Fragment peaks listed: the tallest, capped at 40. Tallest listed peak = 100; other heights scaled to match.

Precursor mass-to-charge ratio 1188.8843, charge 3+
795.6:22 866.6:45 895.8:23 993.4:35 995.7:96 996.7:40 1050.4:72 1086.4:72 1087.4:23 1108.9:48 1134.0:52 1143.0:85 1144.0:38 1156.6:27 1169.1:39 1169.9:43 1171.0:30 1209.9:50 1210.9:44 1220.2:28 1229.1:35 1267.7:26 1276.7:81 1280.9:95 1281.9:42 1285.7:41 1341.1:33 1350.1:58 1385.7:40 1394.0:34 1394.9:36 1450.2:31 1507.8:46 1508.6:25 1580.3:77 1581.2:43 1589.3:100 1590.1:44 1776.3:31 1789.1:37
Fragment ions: y7 795.6; y8 +A 866.6; y9 +E 995.7; y10 +L 1108.9; y11 +T 1209.9; y12 +A 1280.9; y13 +L 1394.0; y16 +PVW 1776.3; b18^2 895.8; b25^2 1285.7; b27^2 +EA 1385.7; b29^2 +ED 1507.8; b30^2 +Y 1589.3; b24-H2O^2 1220.2; y11 iso1 1210.9; y12 iso1 1281.9; y13 iso1 1394.9
Sequence: TDLTGGEGHFTAEQ(+0.98)GADTPVWLATLEAEDYPSGK - 65%
Precursor neutral mass: 3563.631 Da

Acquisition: The sample originates from Selaginella moellendorffii. Recorded for this sample: run type: fraction series; material: green tissue; extract: native protein extract, size exclusion chromatography; fraction: SEC fraction 23. Digestion of the proteins employed trypsin. The spectra were recorded on Orbitrap Fusion Lumos. Fragment m/z values are accurate only to about 0.5.